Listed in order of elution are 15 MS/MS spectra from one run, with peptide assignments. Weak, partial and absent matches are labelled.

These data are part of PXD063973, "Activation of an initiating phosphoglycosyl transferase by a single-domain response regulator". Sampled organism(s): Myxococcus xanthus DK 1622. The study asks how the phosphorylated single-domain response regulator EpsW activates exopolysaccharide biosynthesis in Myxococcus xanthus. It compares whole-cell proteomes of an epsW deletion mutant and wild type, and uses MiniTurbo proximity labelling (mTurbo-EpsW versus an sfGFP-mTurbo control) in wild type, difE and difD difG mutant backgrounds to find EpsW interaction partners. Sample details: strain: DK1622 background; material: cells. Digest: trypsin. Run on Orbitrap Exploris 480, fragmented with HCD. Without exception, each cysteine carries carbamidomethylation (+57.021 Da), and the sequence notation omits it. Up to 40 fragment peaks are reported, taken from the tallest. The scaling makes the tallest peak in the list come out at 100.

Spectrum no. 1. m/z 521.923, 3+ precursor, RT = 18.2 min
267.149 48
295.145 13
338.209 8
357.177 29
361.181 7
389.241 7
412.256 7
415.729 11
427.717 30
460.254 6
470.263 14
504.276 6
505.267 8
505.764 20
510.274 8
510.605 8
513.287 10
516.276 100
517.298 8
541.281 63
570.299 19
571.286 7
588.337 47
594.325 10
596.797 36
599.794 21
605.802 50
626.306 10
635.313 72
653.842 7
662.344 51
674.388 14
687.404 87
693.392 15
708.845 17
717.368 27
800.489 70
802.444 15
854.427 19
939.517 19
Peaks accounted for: 361.181 y3 +EGR, 460.254 y4 +V, 674.388 y6 +TL, 802.444 y7 +Q, 939.517 y8 +H, 470.263 y8^2, 571.286 y10^2 +SD, 599.794 y11^2 +G, 635.313 y12^2 +A, 708.845 y13^2 +F, 295.145 b2 +FF, 626.306 y12-H2O^2, 267.149 a2
Rank 1: FFAGSDHQTLVEGR
Match confidence: almost certain, 99%
Other candidates: none
Calculated mass: 1562.7478 Da

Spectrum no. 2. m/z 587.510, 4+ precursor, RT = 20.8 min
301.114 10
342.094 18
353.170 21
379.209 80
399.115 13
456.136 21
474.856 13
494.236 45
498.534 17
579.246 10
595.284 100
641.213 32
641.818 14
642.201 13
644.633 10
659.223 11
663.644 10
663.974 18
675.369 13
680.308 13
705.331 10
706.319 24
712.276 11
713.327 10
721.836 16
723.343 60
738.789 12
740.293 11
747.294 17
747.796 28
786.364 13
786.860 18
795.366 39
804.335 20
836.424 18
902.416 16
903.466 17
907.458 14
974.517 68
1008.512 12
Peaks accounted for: 379.209 y3 +GFR, 494.236 y4 +D, 595.284 y5 +T, 723.343 y6 +Q, 836.424 y7 +I, 907.458 y8 +A, 1008.512 y9 +T, 641.818 y11^2 +HH, 721.836 y12^2 +C, 795.366 y13^2 +F, 902.416 y15^2 +DV, 644.633 y17^3 +GA, 663.644 y18^3 +G, 659.223 b7, 705.331 y6-H2O, 706.319 y6-NH3, 353.170 y6-H2O^2, 713.327 y12-NH3^2, 786.364 y13-H2O^2, 786.860 y13-NH3^2, 342.094 b3-NH3, 399.115 b4-NH3, 456.136 b5-NH3, 641.213 b7-H2O, 642.201 b7-NH3, 712.276 b13-NH3^2, 747.294 b14-H2O^2, 747.796 b14-NH3^2, 804.335 b15-NH3^2, 301.114 int(DGGA), 663.974 y18^3 isotope
Rank 1: QDDGGADVFCHHTAIQTDGFR
Match confidence: almost certain, 99%
Other candidates: none
Calculated mass: 2346.0084 Da

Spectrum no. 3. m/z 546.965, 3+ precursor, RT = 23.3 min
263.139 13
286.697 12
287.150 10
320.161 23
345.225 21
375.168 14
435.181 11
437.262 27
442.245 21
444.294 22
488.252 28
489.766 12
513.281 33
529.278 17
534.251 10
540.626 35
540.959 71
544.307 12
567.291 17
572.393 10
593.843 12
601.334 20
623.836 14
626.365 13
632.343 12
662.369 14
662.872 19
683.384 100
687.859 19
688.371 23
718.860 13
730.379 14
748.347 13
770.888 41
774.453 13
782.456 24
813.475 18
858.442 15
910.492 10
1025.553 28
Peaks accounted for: 345.225 y3 +LGR, 444.294 y4 +V, 572.393 y5 +K, 286.697 y5^2, 774.453 y7 +SD, 437.262 y8^2 +V, 544.307 y10^2 +VD, 593.843 y11^2 +V, 662.369 y12^2 +H, 435.181 b3-NH3, 534.251 b4-NH3, 748.347 b6-NH3, 287.150 a2, 540.626 precursor-H2O^3, 540.959 precursor-NH3^3, 662.872 y12^2 isotope
Rank 1: QWHVVDVSDKVLGR as its M+1 isotope
Match confidence: almost certain, 99%
Other candidates: none
Calculated mass: 1636.8685 Da

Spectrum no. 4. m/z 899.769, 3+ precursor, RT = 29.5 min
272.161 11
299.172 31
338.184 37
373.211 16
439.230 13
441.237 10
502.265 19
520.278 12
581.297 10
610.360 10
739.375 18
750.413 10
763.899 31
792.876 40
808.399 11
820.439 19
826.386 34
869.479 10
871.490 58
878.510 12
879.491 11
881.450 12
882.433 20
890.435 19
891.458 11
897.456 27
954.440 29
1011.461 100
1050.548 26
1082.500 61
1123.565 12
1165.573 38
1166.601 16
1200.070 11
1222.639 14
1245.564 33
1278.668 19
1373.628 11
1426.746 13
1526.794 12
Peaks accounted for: 338.184 y2 +YR, 439.230 y3 +T, 826.386 y6 +SNW, 954.440 y8 +GA, 1011.461 y9 +G, 1082.500 y10 +A, 1245.564 y11 +Y, 1373.628 y12 +Q, 299.172 b3 +AQV, 610.360 b6 +PTL, 897.456 b9 +EGT, 1123.565 b11 +PE, 1222.639 b12 +V, 869.479 a9, 441.237 int(PTLE)
Rank 1: AQVPTLEGTPEVTQYAGGASNWTYR as its M+1 isotope
Match confidence: almost certain, 98%
Other candidates: none
Calculated mass: 2695.2878 Da

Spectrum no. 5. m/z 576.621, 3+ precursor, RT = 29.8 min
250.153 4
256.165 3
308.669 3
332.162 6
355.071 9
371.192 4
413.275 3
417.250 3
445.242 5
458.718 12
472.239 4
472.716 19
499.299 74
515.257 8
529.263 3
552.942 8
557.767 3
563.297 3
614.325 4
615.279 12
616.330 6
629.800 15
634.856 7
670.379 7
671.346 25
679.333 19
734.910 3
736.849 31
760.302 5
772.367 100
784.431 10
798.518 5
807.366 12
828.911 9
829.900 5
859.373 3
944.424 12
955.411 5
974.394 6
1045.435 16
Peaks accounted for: 499.299 y4, 250.153 y4^2, 614.325 y5 +D, 671.346 y6 +G, 784.431 y7 +L, 629.800 y10^2 +WE(na)H, 679.333 y11^2 +V, 736.849 y12^2 +D, 772.367 y13^2 +A, 828.911 y14^2 +L, 552.942 y14^3, 256.165 b3 +ALA, 371.192 b4 +D, 807.366 b7 +VWE(na), 944.424 b8 +H, 472.716 b8^2, 529.263 b9^2 +L, 557.767 b10^2 +G, 615.279 b11^2 +D
Rank 1: ALADVWEHLGDPVQR, carrying a sodium ion in place of a proton (+21.982 Da) at an undetermined site
Match confidence: highly likely, 90%
Other candidates: none

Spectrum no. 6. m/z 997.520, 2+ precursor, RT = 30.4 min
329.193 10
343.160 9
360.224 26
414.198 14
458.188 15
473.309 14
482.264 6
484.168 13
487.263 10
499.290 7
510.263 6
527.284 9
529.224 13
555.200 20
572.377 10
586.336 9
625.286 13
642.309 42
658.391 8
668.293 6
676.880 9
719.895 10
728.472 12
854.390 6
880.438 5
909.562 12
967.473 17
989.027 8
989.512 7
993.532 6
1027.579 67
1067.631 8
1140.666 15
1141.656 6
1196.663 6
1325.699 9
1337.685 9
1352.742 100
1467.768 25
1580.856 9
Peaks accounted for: 360.224 y4, 473.309 y5 +I, 572.377 y6 +V, 728.472 y8 +GV, 1027.579 y11 +PSD, 1140.666 y12 +L, 1352.742 y14 +PD, 676.880 y14^2, 1467.768 y15 +D, 1580.856 y16 +L, 414.198 b4, 527.284 b5 +L, 642.309 b6 +D, 854.390 b8 +PD, 967.473 b9 +L, 625.286 b6-NH3, 499.290 a5, 343.160 int(N(deam)NL), 458.188 int(N(deam)NLD)
Rank 1: LAN(deam)NLDPDLPSDGVVIGVGK
Match confidence: about even, 60%
Other candidates: LANN(deam)LDPDLPSDGVVIGVGK [less likely, 25%]; none of these [less likely, 15%]
These differ only in where the modification sits.

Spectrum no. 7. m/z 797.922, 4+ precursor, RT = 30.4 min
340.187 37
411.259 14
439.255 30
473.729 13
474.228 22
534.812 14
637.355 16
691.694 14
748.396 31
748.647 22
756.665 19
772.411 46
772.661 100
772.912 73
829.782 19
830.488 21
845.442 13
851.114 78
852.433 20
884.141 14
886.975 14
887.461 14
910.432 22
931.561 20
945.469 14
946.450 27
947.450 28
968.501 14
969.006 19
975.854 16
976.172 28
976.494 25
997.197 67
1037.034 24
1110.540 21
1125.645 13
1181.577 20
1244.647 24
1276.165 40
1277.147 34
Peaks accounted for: 931.561 y9, 534.812 y10^2 +H, 1125.645 y11 +G, 886.975 y18^2, 968.501 y19^2 +Y, 1037.034 y20^2 +H, 691.694 y20^3, 1276.165 y25^2, 851.114 y25^3, 884.141 y26^3 +V, 997.197 y29^3 +PEL, 772.411 y30^4 +P, 637.355 b6, 887.461 b9-H2O, 340.187 int(PEL), 439.255 int(PELV), 772.661 y30^4 isotope, 772.912 y30^4 2nd isotope, 969.006 y19^2 isotope
Rank 1: TPPELVPGNPLHYASGM(ox)TLAGHTSGLLITAR as its M+1 isotope
Match confidence: highly likely, 90%
Other candidates: none
Calculated mass: 3186.6496 Da

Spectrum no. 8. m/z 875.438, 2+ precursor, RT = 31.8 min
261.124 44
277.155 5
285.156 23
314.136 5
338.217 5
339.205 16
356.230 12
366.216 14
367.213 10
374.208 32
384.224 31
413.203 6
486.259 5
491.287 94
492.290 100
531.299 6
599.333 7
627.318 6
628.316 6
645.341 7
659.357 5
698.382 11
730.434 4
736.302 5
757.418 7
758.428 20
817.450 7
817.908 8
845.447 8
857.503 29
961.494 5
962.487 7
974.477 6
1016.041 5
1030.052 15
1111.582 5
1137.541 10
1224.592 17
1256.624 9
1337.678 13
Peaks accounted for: 698.382 y6, 845.447 y7 +F, 974.477 y8 +E, 1137.541 y9 +Y, 1224.592 y10 +S, 1337.678 y11 +I, 314.136 b3 +TDP, 413.203 b4 +V
Rank 1: TDPVISYEFPTDLPR
Match confidence: highly likely, 90%
Other candidates: none
Calculated mass: 1748.8621 Da

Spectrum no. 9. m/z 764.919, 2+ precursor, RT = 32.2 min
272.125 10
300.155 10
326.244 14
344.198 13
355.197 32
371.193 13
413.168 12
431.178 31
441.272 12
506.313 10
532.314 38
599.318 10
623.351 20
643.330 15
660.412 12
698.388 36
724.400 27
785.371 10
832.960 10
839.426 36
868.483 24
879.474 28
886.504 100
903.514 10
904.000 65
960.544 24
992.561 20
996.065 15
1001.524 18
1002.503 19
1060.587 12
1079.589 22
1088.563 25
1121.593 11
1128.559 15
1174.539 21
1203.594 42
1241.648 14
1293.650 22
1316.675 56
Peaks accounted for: 532.314 y5, 660.412 y6 +K, 886.504 y8 +PE, 1001.524 y9 +D, 1088.563 y10 +S, 1203.594 y11 +D, 1316.675 y12 +L, 326.244 b3 +VIL, 441.272 b4 +D, 643.330 b6 +SD, 1241.648 b11, 344.198 int(PFV), 355.197 int(PEK), 431.178 int(LDSD), 599.318 int(PEKPF), 698.388 int(PEKPFV)
Rank 1: VILDSDPEKPFVGL
Match confidence: almost certain, 99%
Other candidates: none
Calculated mass: 1527.8185 Da

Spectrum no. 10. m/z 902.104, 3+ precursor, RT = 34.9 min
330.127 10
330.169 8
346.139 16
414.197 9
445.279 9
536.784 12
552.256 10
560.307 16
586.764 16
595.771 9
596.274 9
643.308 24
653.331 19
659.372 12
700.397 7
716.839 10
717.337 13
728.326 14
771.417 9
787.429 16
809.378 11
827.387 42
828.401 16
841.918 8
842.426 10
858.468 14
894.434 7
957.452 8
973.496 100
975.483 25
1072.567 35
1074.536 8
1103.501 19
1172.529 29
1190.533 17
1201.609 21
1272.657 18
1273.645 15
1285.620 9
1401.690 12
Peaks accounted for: 445.279 y4, 560.307 y5 +D, 659.372 y6 +V, 787.429 y7 +Q, 858.468 y8 +A, 973.496 y9 +N(deam), 1072.567 y10 +V, 536.784 y10^2, 1201.609 y11 +E, 1272.657 y12 +A, 1401.690 y13 +E, 728.326 b7, 827.387 b8 +V, 1103.501 b10 +FE, 1190.533 b11 +S, 596.274 b6-NH3, 809.378 b8-H2O, 1172.529 b11-H2O, 1285.620 b12-H2O, 330.127 int(DDV), 330.169 int(ESI), 414.197 int(VN(deam)AQ)
Rank 1: QGLAQDDVFESIEAEVN(deam)AQVDQAVK
Match confidence: almost certain, 99%
Other candidates: none
Calculated mass: 2703.2875 Da

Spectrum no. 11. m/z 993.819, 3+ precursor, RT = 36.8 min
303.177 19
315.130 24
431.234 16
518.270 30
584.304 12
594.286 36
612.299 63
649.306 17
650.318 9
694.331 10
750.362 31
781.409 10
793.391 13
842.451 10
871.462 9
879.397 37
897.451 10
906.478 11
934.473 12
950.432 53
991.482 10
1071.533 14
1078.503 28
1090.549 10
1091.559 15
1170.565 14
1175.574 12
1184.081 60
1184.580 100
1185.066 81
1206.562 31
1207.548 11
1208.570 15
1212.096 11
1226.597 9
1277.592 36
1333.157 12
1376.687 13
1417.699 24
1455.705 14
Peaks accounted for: 303.177 y3 +AGR, 431.234 y5 +GA, 518.270 y6 +S, 649.306 y7 +M, 750.362 y8 +T, 879.397 y9 +E, 950.432 y10 +A, 1078.503 y11 +Q, 1206.562 y12 +Q, 1277.592 y13 +A, 1184.081 y24^2, 315.130 b3 +GEQ, 612.299 b6 +PSL, 1455.705 b15, 1175.574 y24-NH3^2, 594.286 b6-H2O, 584.304 a6, 1184.580 y24^2 isotope
Rank 1: GEQPSLPPVTGSYAAFVAQQAETMSGAAGR as its M+1 isotope
Match confidence: highly likely, 90%
Other candidates: none
Calculated mass: 2977.4240 Da

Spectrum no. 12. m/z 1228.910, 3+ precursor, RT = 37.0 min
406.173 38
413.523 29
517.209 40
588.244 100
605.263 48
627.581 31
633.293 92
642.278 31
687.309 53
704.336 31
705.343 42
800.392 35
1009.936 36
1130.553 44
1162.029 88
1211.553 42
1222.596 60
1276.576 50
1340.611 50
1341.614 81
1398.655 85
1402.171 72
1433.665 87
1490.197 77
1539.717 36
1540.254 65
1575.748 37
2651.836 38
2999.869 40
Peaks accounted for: 1162.029 y22^2, 1211.553 y23^2 +V, 1341.614 y25^2 +ME, 1433.665 y27^2 +AL, 1490.197 y28^2 +I, 1539.717 y29^2 +V, 406.173 b3 +QYN, 605.263 b5 +QA, 704.336 b6 +V, 517.209 b4-NH3, 588.244 b5-NH3, 687.309 b6-NH3, 800.392 b7-NH3, 1402.171 b26-H2O^2, 705.343 b6 isotope
Rank 1: QYNQAVIALMEVPESETHM(ox)YGIAAGTDLGDGVMR as its M+2 isotope
Match confidence: about even, 40%
Other candidates: QYNQAVIALMEVPESETHMYGIAAGTDLGDGVM(ox)R as its M+2 isotope [less likely, 20%]; none of these [about even, 40%]
These differ only in where the modification sits.

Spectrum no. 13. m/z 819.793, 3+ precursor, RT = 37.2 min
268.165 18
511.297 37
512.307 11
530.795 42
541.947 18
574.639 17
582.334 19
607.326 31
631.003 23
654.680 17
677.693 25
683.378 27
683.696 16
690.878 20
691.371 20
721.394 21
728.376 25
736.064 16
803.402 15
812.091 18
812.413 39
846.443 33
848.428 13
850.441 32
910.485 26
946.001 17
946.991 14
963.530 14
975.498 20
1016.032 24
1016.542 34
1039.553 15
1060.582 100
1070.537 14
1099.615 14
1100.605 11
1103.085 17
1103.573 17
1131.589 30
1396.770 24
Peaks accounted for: 721.394 y6, 850.441 y7 +E, 963.530 y8 +L, 1060.582 y9 +P, 530.795 y9^2, 268.165 b3 +APV, 1099.615 b11, 1396.770 b14 +PSI, 728.376 y13-NH3^2, 910.485 b18-NH3^2
Rank 1: APVLGIFGTKDPSIPLETVQAFR as its M+1 isotope
Match confidence: highly likely, 90%
Other candidates: none
Calculated mass: 2455.3475 Da

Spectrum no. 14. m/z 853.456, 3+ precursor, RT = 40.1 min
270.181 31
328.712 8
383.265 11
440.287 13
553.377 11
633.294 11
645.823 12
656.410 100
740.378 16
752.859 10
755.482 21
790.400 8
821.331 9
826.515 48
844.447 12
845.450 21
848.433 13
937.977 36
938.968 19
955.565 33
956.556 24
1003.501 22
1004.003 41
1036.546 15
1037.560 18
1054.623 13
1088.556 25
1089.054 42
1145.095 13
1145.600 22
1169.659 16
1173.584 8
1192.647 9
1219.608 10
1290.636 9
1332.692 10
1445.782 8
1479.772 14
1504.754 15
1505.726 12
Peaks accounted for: 656.410 y6, 328.712 y6^2, 755.482 y7 +V, 826.515 y8 +A, 955.565 y9 +E, 1054.623 y10 +V, 1169.659 y11 +D, 937.977 y18^2, 1003.501 y19^2 +M, 1088.556 y21^2 +GL, 1145.095 y22^2 +L, 270.181 b3 +AVV, 383.265 b4 +L, 440.287 b5 +G, 553.377 b6 +L, 1219.608 b12, 1290.636 b13 +A, 1504.754 b15 +VD, 1004.003 y19^2 isotope, 1089.054 y21^2 isotope, 1145.600 y22^2 isotope
Rank 1: AVVLGLMGETPEAVDVEAVPAIISR and a sodium ion in place of a proton (+21.982 Da), position not fixed by the fragments
Match confidence: highly likely, 90%
Other candidates: none

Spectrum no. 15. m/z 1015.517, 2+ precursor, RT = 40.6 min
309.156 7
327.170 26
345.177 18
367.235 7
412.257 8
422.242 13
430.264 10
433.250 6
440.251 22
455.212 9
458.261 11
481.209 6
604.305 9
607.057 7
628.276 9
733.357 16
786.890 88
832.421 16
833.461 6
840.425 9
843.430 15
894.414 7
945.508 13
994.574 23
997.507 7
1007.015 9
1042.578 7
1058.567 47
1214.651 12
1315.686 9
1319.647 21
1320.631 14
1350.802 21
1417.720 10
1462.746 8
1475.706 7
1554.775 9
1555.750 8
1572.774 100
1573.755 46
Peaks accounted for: 604.305 y5, 733.357 y6 +E, 832.421 y7 +V, 945.508 y8 +L, 1319.647 y11 +NEM, 1475.706 y13 +GV, 1572.774 y14 +P, 786.890 y14^2, 843.430 y15^2 +L, 345.177 b4, 458.261 b5 +L, 1554.775 y14-H2O, 1555.750 y14-NH3, 327.170 b4-H2O, 440.251 b5-H2O, 430.264 a5, 1007.015 precursor-NH3^2, 367.235 int(LPGV), 628.276 int(PGVNEM)
Rank 1: SLGSLPGVNEMLVETLYAH
Match confidence: highly likely, 90%
Other candidates: none
Calculated mass: 2029.0190 Da